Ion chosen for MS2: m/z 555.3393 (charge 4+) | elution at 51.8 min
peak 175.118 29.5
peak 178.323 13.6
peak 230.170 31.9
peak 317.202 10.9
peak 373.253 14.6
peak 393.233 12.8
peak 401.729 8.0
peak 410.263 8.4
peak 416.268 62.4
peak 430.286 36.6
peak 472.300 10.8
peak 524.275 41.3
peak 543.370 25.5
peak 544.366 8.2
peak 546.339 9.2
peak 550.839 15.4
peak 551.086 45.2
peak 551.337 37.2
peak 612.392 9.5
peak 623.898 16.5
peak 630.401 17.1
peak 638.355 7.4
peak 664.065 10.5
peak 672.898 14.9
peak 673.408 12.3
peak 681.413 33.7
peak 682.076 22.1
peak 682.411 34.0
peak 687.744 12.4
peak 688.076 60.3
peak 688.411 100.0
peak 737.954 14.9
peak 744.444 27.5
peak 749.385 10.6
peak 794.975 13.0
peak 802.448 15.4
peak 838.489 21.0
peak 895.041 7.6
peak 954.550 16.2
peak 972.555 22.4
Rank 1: [TMT6plex]-SLLSNLDEVK[TMT6plex]K[TMT6plex]ER
Conf.: 99%
PTMs: a TMT 6/10/11-plex tag on the N-terminus, a TMT 6/10/11-plex tag on K10 and a TMT 6/10/11-plex tag on K11
Molecular formula: C89[13C]12H175N22[15N]3O29
Error: -0.9 ppm
Explained intensity: 62%
Bonds covered: 9 of 12
Taxon: Homo sapiens
Order taken from the database: V9-E12
Peaks accounted for: y1 (175.118), whole tag (230.170), b1 (317.202), y5+++ (373.253), y6+++ (416.268), b2 (430.286), b3 (543.370), p-H2O++++ (550.839), p-NH3++++ (551.086), p-NH3++++ 13C (551.337), b4-H2O (612.392), y6++ (623.898), b4 (630.401), y7-NH3++ (672.898), y7++ (681.413), b12+++ (682.076), b12+++ 13C (682.411), y8++ (737.954), b5 (744.444), y9++ (794.975), y10++ (838.489), b7-H2O (954.550), b7 (972.555)

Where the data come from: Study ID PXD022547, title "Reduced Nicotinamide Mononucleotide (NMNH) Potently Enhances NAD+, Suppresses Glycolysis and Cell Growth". The sample analysed here came from Homo sapiens. The sample: material: cultured cells. Peptides were produced with trypsin as the protease. Instrument: Orbitrap Fusion Lumos, HCD.